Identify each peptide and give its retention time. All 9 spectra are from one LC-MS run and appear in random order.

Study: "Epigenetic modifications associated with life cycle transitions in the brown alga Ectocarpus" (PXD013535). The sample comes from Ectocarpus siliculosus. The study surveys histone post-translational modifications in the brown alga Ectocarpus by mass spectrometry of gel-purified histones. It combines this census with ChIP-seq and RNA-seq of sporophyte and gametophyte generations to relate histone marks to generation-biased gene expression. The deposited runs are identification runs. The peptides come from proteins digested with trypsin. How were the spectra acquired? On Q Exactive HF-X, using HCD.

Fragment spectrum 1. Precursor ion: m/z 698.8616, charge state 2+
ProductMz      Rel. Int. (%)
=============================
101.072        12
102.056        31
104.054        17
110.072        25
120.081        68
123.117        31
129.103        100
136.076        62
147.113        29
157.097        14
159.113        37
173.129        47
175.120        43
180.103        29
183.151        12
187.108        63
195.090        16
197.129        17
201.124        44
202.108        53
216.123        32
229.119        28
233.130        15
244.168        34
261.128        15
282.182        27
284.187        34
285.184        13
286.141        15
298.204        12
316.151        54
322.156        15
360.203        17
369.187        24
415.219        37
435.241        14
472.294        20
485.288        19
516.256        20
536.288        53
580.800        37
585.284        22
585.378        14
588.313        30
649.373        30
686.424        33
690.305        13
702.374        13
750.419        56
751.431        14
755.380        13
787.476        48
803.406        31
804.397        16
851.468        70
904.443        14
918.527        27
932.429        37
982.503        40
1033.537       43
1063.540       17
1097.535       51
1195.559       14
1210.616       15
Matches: {"VSLDMTTLTIM(ox)R": "99%"}
Labelled peaks:
* 851.468 = y7
* 187.108 = b2
* 750.419 = y6
* 316.151 = SLD internal
* 536.288 = y4
* 1097.535 = y9
* 1033.537 = y9-CH4SO
* 175.120 = y1
* 982.503 = y8
* 415.219 = b4
* 159.113 = a2
* 686.424 = y6-CH4SO
* 649.373 = y5
* 282.182 = b3-H2O
* 104.054 = M immonium
* 322.156 = y2
* 1210.616 = y10
* 435.241 = y3
Eluted at 70.9 min

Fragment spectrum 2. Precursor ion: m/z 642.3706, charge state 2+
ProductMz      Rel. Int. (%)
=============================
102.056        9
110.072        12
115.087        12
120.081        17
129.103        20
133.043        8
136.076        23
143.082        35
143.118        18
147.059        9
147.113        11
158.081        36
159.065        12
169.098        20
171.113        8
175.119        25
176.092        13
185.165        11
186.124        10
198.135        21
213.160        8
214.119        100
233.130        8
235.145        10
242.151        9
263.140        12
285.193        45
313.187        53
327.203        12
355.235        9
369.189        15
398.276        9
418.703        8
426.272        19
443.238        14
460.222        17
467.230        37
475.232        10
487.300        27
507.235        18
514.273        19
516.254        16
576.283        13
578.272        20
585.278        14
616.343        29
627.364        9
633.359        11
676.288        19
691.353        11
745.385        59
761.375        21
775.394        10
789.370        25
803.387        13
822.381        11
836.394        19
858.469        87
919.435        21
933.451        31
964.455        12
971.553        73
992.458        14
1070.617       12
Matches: {"AAAVILEEGGVVR": "99%"}
Labelled peaks:
* 214.119 = b3
* 858.469 = y8
* 971.553 = y9
* 745.385 = y7
* 313.187 = b4
* 285.193 = a4
* 143.082 = b2
* 616.343 = y6
* 487.300 = y5
* 175.119 = y1
* 426.272 = b5
* 143.118 = AV-CO internal
* 1070.617 = y10
* 115.087 = a2
* 185.165 = VI-CO internal
* 633.359 = prec-H2O^2
* 186.124 = a3
* 355.235 = AAVI internal
* 102.056 = E immonium
* 398.276 = a5
* 242.151 = AAV internal
* 213.160 = VI internal
* 171.113 = AV internal
Eluted at 55.5 min

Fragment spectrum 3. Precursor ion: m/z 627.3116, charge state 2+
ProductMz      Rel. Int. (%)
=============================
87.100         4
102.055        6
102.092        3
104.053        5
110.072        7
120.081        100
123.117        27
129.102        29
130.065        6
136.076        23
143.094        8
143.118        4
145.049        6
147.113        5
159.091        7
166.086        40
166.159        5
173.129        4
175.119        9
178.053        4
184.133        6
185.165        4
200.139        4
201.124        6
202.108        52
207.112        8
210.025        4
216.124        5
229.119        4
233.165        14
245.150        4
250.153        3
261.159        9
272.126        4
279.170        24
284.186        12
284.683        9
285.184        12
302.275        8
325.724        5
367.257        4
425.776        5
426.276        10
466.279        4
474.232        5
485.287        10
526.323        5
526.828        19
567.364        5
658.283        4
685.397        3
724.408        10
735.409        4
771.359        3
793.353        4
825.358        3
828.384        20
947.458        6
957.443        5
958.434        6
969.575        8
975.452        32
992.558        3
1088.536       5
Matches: {"AKGNGDDLGFLF": "99%"}
Labelled peaks:
* 120.081 = F immonium
* 166.086 = y1
* 975.452 = b10
* 279.170 = y2
* 828.384 = b9
* 261.159 = y2-H2O
* 958.434 = b10-NH3
* 947.458 = a10
* 957.443 = b10-H2O
* 1088.536 = b11
* 200.139 = b2
* 272.126 = b6^2
* 658.283 = b7
* 771.359 = b8
Eluted at 77.8 min

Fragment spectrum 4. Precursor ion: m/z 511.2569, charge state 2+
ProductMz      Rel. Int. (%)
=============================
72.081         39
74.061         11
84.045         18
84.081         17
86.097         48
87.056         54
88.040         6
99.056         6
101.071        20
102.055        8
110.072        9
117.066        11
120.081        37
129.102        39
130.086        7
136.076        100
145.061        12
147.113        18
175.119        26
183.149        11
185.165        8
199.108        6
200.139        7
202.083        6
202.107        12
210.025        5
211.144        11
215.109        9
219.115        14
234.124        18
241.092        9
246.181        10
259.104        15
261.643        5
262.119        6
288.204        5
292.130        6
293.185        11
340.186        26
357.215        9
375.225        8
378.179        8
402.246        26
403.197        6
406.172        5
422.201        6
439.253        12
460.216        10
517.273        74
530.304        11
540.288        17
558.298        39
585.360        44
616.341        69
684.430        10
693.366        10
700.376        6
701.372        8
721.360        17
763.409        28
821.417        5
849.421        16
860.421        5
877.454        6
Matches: {"GSNFVDNLR": "99%"}
Labelled peaks:
* 517.273 = y4
* 616.341 = y5
* 87.056 = N immonium
* 86.097 = L/I immonium
* 72.081 = V immonium
* 120.081 = F immonium
* 763.409 = y6
* 402.246 = y3
* 175.119 = y1
* 259.104 = b3
* 145.061 = b2
* 117.066 = a2
* 241.092 = b3-H2O
* 378.179 = a4
* 877.454 = y7
* 88.040 = D immonium
* 860.421 = y7-NH3
* 288.204 = y2
* 406.172 = b4
Eluted at 44.4 min

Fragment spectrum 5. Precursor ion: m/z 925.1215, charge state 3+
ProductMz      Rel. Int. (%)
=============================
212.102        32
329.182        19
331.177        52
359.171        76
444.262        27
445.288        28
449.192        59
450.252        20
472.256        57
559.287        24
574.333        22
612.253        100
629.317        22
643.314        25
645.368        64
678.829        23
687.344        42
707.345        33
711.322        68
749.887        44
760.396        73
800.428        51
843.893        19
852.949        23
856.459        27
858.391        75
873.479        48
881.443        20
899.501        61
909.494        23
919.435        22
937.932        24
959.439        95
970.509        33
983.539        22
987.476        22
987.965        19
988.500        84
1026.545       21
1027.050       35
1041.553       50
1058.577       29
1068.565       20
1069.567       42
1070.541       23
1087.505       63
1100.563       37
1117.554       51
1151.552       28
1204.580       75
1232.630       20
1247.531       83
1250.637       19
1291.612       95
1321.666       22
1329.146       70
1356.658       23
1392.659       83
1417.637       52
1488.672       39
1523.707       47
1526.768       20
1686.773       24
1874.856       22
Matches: {"PGGFISQLVSTYMTSSEDLDAEAAKR": "90%"}
Labelled peaks:
* 1291.612 = y12
* 988.500 = y9
* 1392.659 = y13
* 359.171 = b4
* 1204.580 = y11
* 760.396 = y7
* 645.368 = y6
* 899.501 = b9
* 472.256 = b5
* 331.177 = a4
* 1117.554 = y10
* 800.428 = b8
* 873.479 = y8
* 1523.707 = y14
* 1069.567 = b11-H2O
* 687.344 = b7
* 970.509 = y9-H2O
* 212.102 = b3
* 1151.552 = y21^2
* 445.288 = y4
* 444.262 = a5
* 856.459 = y8-NH3
* 937.932 = y17^2
* 559.287 = b6
* 1686.773 = y15
* 1070.541 = b11-NH3
* 1874.856 = y17
* 987.476 = y18^2
* 574.333 = y5
* 919.435 = prec-NH3^3
* 1232.630 = b12-H2O
* 1250.637 = b12
* 329.182 = ISQ internal
* 843.893 = y15^2
Eluted at 92.1 min

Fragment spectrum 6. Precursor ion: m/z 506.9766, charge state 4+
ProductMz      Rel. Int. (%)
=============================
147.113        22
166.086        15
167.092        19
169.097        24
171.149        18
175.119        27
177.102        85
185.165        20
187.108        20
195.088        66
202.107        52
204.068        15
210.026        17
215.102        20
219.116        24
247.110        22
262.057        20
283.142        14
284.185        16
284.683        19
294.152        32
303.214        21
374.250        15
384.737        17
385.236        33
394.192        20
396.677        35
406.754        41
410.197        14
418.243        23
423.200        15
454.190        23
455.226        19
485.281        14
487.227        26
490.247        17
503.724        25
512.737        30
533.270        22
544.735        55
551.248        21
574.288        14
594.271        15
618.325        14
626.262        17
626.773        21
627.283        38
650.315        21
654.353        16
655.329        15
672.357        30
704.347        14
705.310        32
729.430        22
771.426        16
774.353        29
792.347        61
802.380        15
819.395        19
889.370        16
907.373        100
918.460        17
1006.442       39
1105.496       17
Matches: {"GFGHVEFYDGEHVDAAM(ox)K": "99%"}
Labelled peaks:
* 177.102 = a2
* 544.735 = y10^2
* 627.283 = b6
* 294.152 = y2
* 512.737 = y10-CH4SO^2
* 774.353 = b7
* 487.227 = y9^2
* 147.113 = y1
* 551.248 = y5
* 650.315 = y6
* 394.192 = y7^2
* 455.226 = y9-CH4SO^2
* 626.262 = y11^2
* 594.271 = y11-CH4SO^2
* 423.200 = GHVE internal
Likely also present: VDDKTIVM(ox)VVDSGDDDRK/4 at m/z 506.50, with b2 215.102, y2 303.214, y4 533.270, b6 672.357, y6 705.310, b7 771.426, y7 792.347, y8 907.373, b8 918.460, y9 1006.442
Eluted at 46.3 min

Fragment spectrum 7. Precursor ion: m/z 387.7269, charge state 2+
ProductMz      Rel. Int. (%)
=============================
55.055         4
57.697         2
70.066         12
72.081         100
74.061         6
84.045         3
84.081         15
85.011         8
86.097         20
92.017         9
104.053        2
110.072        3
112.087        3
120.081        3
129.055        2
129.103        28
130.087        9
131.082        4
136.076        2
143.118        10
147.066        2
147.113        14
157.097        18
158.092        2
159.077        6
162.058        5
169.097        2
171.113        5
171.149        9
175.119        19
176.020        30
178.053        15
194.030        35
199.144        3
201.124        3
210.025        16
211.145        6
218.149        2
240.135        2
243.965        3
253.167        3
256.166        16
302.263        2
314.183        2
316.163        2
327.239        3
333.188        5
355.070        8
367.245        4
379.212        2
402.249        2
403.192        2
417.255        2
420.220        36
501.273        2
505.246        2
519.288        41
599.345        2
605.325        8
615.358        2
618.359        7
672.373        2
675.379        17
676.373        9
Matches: {"VGVVSSAR": "99%"}
Labelled peaks:
* 72.081 = V immonium
* 519.288 = y5
* 420.220 = y4
* 129.103 = a2
* 175.119 = y1
* 157.097 = b2
* 675.379 = y7
* 256.166 = b3
* 171.149 = VV-CO internal
* 618.359 = y6
* 159.077 = SA internal
* 333.188 = y3
* 131.082 = SA-CO internal
* 112.087 = R-NH3 immonium
* 199.144 = VV internal
* 316.163 = y3-NH3
* 403.192 = y4-NH3
* 501.273 = y5-H2O
* 158.092 = y1-NH3
* 379.212 = prec-NH3^2
Eluted at 23.2 min

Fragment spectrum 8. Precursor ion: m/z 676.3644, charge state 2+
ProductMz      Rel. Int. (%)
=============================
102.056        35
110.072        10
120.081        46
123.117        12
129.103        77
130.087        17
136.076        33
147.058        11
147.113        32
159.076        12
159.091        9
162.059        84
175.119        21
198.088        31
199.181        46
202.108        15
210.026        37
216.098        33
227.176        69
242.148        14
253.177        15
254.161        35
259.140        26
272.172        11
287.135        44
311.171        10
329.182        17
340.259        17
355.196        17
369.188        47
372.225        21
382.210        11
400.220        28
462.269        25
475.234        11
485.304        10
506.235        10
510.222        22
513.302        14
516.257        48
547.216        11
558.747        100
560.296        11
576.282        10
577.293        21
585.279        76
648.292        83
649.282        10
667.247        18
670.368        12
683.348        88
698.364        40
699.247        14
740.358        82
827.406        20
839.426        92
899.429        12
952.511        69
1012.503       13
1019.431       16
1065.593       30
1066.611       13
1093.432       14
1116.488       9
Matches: {"ASGALLVYDVTSR": "99%"}
Labelled peaks:
* 839.426 = y7
* 740.358 = y6
* 952.511 = y8
* 287.135 = b4
* 216.098 = b3
* 136.076 = Y immonium
* 198.088 = b3-H2O
* 1065.593 = y9
* 400.220 = b5
* 259.140 = a4
* 462.269 = y4
* 577.293 = y5
* 372.225 = a5
* 175.119 = y1
* 329.182 = SGAL internal
* 513.302 = b6
* 242.148 = GAL internal
* 159.076 = b2
* 382.210 = b5-H2O
Eluted at 62.8 min

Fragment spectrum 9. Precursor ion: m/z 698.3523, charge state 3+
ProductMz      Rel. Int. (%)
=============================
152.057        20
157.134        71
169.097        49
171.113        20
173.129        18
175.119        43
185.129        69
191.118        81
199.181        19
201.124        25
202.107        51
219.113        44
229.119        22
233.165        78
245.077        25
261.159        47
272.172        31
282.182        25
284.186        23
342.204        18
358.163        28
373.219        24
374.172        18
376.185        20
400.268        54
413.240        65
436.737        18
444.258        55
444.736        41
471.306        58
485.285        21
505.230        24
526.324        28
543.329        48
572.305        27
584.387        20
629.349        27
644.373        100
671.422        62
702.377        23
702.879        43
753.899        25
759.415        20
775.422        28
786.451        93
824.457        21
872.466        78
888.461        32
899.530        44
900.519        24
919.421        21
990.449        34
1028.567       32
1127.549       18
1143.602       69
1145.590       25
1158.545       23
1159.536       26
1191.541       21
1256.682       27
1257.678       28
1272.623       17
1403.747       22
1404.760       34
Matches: {"AILDIFTQGDM(ox)PMTVATPR": "95%"}
Labelled peaks:
* 644.373 = y6
* 872.466 = y8
* 157.134 = a2
* 185.129 = b2
* 413.240 = b4
* 444.258 = y4
* 543.329 = y5
* 175.119 = y1
* 272.172 = y2
* 526.324 = b5
* 373.219 = y3
* 1191.541 = y11
* 376.185 = DIF internal
* 342.204 = ILD internal
* 1127.549 = y11-CH4SO
* 436.737 = y8^2
Eluted at 87.6 min